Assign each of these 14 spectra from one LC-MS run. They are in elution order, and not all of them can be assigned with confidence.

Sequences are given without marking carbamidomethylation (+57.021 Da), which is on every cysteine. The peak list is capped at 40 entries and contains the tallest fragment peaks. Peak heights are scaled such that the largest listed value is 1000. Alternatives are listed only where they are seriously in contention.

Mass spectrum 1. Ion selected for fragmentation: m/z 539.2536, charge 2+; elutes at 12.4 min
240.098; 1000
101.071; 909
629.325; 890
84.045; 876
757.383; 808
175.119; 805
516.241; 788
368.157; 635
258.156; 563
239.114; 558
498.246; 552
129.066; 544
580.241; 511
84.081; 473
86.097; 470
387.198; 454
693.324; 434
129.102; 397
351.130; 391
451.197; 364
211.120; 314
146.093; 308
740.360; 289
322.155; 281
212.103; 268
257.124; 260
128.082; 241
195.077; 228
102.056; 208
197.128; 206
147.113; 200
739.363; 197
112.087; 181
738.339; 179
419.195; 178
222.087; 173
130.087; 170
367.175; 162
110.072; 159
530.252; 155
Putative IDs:
1. QQQLEEM[Oxidation]R: very strong, 99%
Calculated monoisotopic mass: 1076.4921 Da
Matched intensity: 68%
Residues whose order the peaks leave open: none
Ions assigned: Imm-E-H2O at 84.045 | Imm-L/I at 86.097 | a1 at 101.071 | Imm-E at 102.056 | Imm-R-NH3 at 112.087 | y1 at 175.119 | b2-H2O at 239.114 | b2-NH3 at 240.098 | b2 at 257.124 | y2-CH4SO at 258.156 | y2 at 322.155 | b3-H2O at 367.175 | b3-NH3 at 368.157 | y3-CH4SO at 387.198 | y3 at 451.197 | y4-CH4SO at 516.241 | prec-H2O^2+ at 530.252 | y4 at 580.241 | y5-CH4SO at 629.325 | y5 at 693.324 | b6-H2O at 738.339 | y6-CH4SO at 757.383

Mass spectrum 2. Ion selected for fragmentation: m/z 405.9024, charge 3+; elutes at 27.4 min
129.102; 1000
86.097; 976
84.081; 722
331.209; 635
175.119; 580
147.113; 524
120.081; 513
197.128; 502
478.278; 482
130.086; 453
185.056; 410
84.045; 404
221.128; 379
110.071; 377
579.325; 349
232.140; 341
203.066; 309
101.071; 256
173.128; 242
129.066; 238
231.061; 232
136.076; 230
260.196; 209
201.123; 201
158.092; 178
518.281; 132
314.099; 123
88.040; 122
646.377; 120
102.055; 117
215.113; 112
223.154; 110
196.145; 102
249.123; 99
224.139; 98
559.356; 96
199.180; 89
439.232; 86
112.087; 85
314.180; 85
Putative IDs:
1. QIQSLKEEIK: strong, 90%
Calculated monoisotopic mass: 1214.6871 Da
Matched intensity: 41%
Residues whose order the peaks leave open: Q1-L5
Ions assigned: Imm-E-H2O at 84.045 | Imm-K-NH3 at 84.081 | Imm-L/I at 86.097 | a1 at 101.071 | Imm-E at 102.055 | y1-H2O at 129.102 | y1-NH3 at 130.086 | y1 at 147.113 | b2-H2O at 224.139 | y2 at 260.196 | b4-H2O at 439.232 | y4 at 518.281 | y5 at 646.377

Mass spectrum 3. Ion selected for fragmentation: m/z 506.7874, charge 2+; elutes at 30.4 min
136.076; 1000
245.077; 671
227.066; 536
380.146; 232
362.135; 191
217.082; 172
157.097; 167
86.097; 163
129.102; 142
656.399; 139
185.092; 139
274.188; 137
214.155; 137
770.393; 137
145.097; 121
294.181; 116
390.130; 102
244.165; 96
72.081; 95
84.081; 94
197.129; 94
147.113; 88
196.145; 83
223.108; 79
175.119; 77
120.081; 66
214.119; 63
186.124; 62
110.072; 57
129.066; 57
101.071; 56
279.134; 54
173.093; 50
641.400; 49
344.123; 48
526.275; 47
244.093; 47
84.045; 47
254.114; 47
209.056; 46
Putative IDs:
1. TAPSPLVEAK: strong, 90%
Calculated monoisotopic mass: 1011.5601 Da
Matched intensity: 16%
Residues whose order the peaks leave open: T1-A2, P3-S4, P5-A9
Ions assigned: Imm-V at 72.081 | Imm-E-H2O at 84.045 | Imm-K-NH3 at 84.081 | Imm-L/I at 86.097 | y1-H2O at 129.102 | a2 at 145.097 | y1 at 147.113 | b2 at 173.093 | y6 at 656.399

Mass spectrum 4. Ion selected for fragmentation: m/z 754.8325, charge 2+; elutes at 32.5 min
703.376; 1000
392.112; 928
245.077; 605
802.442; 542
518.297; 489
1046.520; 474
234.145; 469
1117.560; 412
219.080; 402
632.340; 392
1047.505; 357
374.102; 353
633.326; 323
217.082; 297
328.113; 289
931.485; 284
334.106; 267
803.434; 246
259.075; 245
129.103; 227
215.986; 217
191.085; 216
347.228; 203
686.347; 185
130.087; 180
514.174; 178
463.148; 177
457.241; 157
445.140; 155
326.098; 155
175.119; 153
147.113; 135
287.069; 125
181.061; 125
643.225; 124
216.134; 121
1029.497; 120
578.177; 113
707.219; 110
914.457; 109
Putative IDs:
1. DEM[Oxidation]ADEVANGNLSK: very strong, 99%
Calculated monoisotopic mass: 1507.6461 Da
Matched intensity: 82%
Residues whose order the peaks leave open: D1-E2, G10-N11
Ions assigned: y1-H2O at 129.103 | y1-NH3 at 130.087 | y1 at 147.113 | M[Oxidation]A-CO internal at 191.085 | y2-H2O at 216.134 | a2 at 217.082 | M[Oxidation]A internal at 219.080 | y2 at 234.145 | b2 at 245.077 | b3-CH4SO at 328.113 | M[Oxidation]AD internal at 334.106 | y3 at 347.228 | b3-H2O at 374.102 | b3 at 392.112 | b4-H2O at 445.140 | y9-H2O^2+ at 457.241 | b4 at 463.148 | b5-CH4SO at 514.174 | y5 at 518.297 | b5 at 578.177 | y6 at 632.340 | b6-CH4SO at 643.225 | y7-NH3 at 686.347 | y7 at 703.376 | b6 at 707.219 | y8 at 802.442 | y9-NH3 at 914.457 | y9 at 931.485 | y10 at 1046.520 | y11 at 1117.560

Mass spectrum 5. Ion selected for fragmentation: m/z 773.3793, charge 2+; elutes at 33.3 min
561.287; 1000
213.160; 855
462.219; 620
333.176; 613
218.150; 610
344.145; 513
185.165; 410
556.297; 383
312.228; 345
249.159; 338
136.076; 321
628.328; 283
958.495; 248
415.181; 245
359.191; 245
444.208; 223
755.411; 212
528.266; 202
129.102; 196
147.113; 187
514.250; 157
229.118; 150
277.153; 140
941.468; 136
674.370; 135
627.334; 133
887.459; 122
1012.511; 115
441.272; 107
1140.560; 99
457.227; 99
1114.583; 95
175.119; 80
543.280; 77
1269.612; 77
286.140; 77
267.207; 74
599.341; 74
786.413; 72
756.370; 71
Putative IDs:
1. YLEGAAGQQPTAPDK: very strong, 99%
Calculated monoisotopic mass: 1544.7471 Da
Matched intensity: 23%
Residues whose order the peaks leave open: Y1-L2, G4-A5, G7-Q9, P10-A12, P13-D14
Ions assigned: y1-H2O at 129.102 | Imm-Y at 136.076 | y1 at 147.113 | a2 at 249.159 | b2 at 277.153 | y3 at 359.191 | y5-NH3 at 514.250 | y6 at 628.328 | y9 at 941.468 | y10 at 1012.511 | y12 at 1140.560 | y13 at 1269.612

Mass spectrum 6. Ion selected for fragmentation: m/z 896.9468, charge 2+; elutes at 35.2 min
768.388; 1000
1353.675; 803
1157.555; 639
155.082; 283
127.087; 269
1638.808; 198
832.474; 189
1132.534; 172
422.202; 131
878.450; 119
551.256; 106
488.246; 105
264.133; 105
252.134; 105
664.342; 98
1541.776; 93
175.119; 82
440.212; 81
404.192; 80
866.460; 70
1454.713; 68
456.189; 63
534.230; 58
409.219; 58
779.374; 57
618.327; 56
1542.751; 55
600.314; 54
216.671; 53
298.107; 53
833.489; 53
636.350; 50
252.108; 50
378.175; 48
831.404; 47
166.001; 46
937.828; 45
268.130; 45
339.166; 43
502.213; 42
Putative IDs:
1. GPPSTPVPTQTQNPESR: very strong, 99%
Calculated monoisotopic mass: 1791.8751 Da
Matched intensity: 50%
Residues whose order the peaks leave open: G1-P2, P6-V7, P8-N13, P14-S16
Ions assigned: a2 at 127.087 | b2 at 155.082 | y1 at 175.119 | b3 at 252.134 | b4 at 339.166 | b5-H2O at 422.202 | b5 at 440.212 | y4 at 488.246 | b7-H2O at 618.327 | y10 at 1157.555 | y12 at 1353.675 | y13 at 1454.713 | y15 at 1638.808

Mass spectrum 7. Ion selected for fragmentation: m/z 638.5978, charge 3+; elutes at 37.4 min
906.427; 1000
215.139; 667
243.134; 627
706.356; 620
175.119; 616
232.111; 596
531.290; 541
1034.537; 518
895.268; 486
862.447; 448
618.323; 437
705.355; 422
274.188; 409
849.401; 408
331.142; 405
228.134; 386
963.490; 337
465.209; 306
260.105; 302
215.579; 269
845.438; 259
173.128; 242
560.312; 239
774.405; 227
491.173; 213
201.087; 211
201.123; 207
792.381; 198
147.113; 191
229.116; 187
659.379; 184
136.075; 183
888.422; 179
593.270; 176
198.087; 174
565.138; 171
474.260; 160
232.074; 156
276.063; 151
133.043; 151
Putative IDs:
1. CVACECDLGGSSSGAEVR: very strong, 99%
Calculated monoisotopic mass: 1912.7713 Da
Matched intensity: 59%
Residues whose order the peaks leave open: C1-V2, E5-D7, A15-E16
Ions assigned: a1 at 133.043 | y1 at 175.119 | AE internal at 201.087 | DL-CO internal at 201.123 | LGG internal at 228.134 | DL internal at 229.116 | AC internal at 232.074 | a2 at 232.111 | b2 at 260.105 | y2 at 274.188 | CD internal at 276.063 | b3 at 331.142 | y4 at 474.260 | b4 at 491.173 | y5 at 531.290 | CECD internal at 565.138 | y6 at 618.323 | y7 at 705.355 | y8 at 792.381 | y9 at 849.401 | y10-H2O at 888.422 | b7 at 895.268 | y10 at 906.427

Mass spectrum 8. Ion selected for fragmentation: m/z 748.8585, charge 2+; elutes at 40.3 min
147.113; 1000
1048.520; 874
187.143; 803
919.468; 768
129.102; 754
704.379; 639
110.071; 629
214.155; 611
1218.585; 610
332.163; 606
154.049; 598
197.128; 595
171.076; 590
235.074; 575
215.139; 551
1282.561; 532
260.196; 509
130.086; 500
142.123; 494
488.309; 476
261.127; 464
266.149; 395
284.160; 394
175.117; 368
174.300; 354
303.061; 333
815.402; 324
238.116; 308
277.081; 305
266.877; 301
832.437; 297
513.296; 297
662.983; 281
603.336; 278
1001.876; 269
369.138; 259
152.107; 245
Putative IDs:
1. LTSM[Oxidation]ESQTDDLIK: very strong, 99%
Calculated monoisotopic mass: 1495.7076 Da
Matched intensity: 58%
Residues whose order the peaks leave open: L1-T2, S3-M4, D10-L11
Ions assigned: y1-H2O at 129.102 | y1-NH3 at 130.086 | y1 at 147.113 | a2 at 187.143 | b2-H2O at 197.128 | b2 at 215.139 | SM[Oxidation] internal at 235.074 | y2 at 260.196 | b3-H2O at 284.160 | y4 at 488.309 | y5 at 603.336 | y6 at 704.379 | y7-NH3 at 815.402 | y7 at 832.437 | y8 at 919.468 | y9 at 1048.520 | y11-CH4SO at 1218.585 | y11 at 1282.561

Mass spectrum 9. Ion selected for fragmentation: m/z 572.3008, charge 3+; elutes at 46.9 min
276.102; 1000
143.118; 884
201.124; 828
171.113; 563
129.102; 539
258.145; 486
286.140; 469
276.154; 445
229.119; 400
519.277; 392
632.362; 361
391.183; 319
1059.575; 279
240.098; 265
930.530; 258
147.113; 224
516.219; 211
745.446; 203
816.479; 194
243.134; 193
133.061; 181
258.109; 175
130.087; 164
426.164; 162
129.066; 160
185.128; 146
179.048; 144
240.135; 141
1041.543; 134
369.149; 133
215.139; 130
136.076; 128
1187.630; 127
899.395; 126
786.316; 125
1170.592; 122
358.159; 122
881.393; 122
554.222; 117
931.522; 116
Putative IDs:
1. VADLEQENALLKDEK: very strong, 99%
Calculated monoisotopic mass: 1713.8785 Da
Matched intensity: 75%
Residues whose order the peaks leave open: V1-A2, L4-E5
Ions assigned: y1-H2O at 129.102 | y1-NH3 at 130.087 | a2 at 143.118 | y1 at 147.113 | b2 at 171.113 | AL internal at 185.128 | DL-CO internal at 201.124 | LE-CO internal at 215.139 | DL internal at 229.119 | EQ-H2O internal at 240.098 | LE internal at 243.134 | EQ internal at 258.109 | a3 at 258.145 | y2 at 276.154 | b3 at 286.140 | DLE internal at 358.159 | y3 at 391.183 | y4 at 519.277 | y5 at 632.362 | y6 at 745.446 | y7 at 816.479 | b8-H2O at 881.393 | y8 at 930.530 | y9 at 1059.575 | y10-NH3 at 1170.592 | y10 at 1187.630

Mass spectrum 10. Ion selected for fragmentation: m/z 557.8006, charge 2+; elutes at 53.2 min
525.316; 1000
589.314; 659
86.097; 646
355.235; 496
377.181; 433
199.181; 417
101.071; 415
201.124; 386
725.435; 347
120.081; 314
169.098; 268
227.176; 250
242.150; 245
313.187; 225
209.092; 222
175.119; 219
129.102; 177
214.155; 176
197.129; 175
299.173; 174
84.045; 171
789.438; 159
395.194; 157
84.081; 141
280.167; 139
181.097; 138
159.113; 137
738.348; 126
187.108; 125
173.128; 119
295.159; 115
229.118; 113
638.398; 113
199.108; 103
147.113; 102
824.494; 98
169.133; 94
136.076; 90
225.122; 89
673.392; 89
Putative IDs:
1. EPVSLPGIM[Oxidation]R: strong, 90%
Calculated monoisotopic mass: 1113.5852 Da
Matched intensity: 41%
Residues whose order the peaks leave open: E1-V3, S4-L5, P6-M9
Ions assigned: Imm-E-H2O at 84.045 | Imm-L/I at 86.097 | y1 at 175.119 | a2 at 199.108 | b2-H2O at 209.092 | y5^2+ at 295.159 | b4-H2O at 395.194 | y5-CH4SO at 525.316 | y5 at 589.314 | y6-CH4SO at 638.398 | y7-CH4SO at 725.435 | y7 at 789.438 | y8-CH4SO at 824.494

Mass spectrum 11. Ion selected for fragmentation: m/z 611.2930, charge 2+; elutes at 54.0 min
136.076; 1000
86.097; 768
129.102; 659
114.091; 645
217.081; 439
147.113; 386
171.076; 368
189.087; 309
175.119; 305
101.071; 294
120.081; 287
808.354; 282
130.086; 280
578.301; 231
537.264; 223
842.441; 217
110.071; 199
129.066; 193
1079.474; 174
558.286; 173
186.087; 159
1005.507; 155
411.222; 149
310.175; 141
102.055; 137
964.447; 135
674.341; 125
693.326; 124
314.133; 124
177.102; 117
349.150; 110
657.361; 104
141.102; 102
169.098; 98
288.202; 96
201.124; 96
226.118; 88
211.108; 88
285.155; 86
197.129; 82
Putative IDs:
1. TDYGQVFTYK: very strong, 99%
Calculated monoisotopic mass: 1220.5714 Da
Matched intensity: 49%
Residues whose order the peaks leave open: T1-D2, G4-Q5
Ions assigned: Imm-Q at 101.071 | Imm-F at 120.081 | y1-H2O at 129.102 | y1-NH3 at 130.086 | Imm-Y at 136.076 | y1 at 147.113 | a2 at 189.087 | b2 at 217.081 | GQV internal at 285.155 | y2 at 310.175 | YGQ internal at 349.150 | y3 at 411.222 | y4 at 558.286 | y5 at 657.361 | y7 at 842.441 | y8 at 1005.507

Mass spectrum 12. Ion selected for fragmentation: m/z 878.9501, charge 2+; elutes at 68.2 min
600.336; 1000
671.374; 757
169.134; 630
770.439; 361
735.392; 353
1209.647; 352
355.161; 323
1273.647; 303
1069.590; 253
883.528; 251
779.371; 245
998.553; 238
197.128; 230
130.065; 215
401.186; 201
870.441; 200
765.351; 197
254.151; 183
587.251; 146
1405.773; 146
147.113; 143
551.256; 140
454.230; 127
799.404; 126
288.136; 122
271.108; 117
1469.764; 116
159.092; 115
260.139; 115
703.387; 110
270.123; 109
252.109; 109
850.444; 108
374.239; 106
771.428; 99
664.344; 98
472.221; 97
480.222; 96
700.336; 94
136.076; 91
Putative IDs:
1. WTPVGM[Oxidation]ADLVAPEQVK: very strong, 99%
Calculated monoisotopic mass: 1755.8866 Da
Matched intensity: 80%
Residues whose order the peaks leave open: W1-T2, P3-V4, G5-M6, P12-E13, Q14-V15
Ions assigned: y1 at 147.113 | Imm-W at 159.092 | PV-CO internal at 169.134 | PV internal at 197.128 | PVG internal at 254.151 | a2 at 260.139 | b2-H2O at 270.123 | b2 at 288.136 | PEQ internal at 355.161 | y3 at 374.239 | PVGM[Oxidation] internal at 401.186 | PEQV internal at 454.230 | PVGM[Oxidation]A internal at 472.221 | PVGM[Oxidation]AD internal at 587.251 | y5 at 600.336 | y6 at 671.374 | y14-CH4SO^2+ at 703.387 | y14^2+ at 735.392 | y7 at 770.439 | prec-NH3^2+ at 870.441 | y8 at 883.528 | y9 at 998.553 | y10 at 1069.590 | y12-CH4SO at 1209.647 | y12 at 1273.647 | y14-CH4SO at 1405.773 | y14 at 1469.764

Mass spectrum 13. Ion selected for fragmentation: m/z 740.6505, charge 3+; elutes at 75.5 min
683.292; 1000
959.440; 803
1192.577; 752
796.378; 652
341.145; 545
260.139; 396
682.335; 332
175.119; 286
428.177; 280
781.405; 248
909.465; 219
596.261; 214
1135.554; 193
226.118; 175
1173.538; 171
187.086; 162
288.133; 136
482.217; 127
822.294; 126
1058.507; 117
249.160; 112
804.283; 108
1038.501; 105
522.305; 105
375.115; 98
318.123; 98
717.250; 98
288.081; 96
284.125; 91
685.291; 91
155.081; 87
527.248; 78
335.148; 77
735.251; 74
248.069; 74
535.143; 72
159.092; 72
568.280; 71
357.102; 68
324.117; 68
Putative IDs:
1. DGDSCSISPQDVYLSNFCR: very strong, 99%
Calculated monoisotopic mass: 2218.9259 Da
Matched intensity: 61%
Residues whose order the peaks leave open: D1-D3, S6-S8, P9-Q10
Ions assigned: y1 at 175.119 | PQ internal at 226.118 | SC internal at 248.069 | b3 at 288.081 | y2-NH3 at 318.123 | y2 at 335.148 | PQD internal at 341.145 | b4-H2O at 357.102 | b4 at 375.115 | SPQD internal at 428.177 | y3 at 482.217 | b5 at 535.143 | y4 at 596.261 | y5 at 683.292 | b7-H2O at 717.250 | y6 at 796.378 | b8-H2O at 804.283 | b8 at 822.294 | y7 at 959.440 | y8 at 1058.507 | y9 at 1173.538

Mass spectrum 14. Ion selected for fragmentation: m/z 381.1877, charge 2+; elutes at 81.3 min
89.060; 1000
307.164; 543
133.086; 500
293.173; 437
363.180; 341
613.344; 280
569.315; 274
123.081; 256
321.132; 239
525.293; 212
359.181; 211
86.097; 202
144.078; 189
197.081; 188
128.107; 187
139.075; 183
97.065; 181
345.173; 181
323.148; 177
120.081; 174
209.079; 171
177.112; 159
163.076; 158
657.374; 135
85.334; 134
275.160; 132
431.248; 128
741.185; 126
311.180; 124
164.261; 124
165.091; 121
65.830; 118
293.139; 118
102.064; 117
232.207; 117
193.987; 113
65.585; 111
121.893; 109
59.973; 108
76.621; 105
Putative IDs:
1. SKEDPSV: weak, 55%
Ions assigned: b3 at 345.173

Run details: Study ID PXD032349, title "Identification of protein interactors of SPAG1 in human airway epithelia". The sample originates from Homo sapiens. The enzyme used for digestion was trypsin. The instrument was Q Exactive HF, and the fragmentation method was HCD.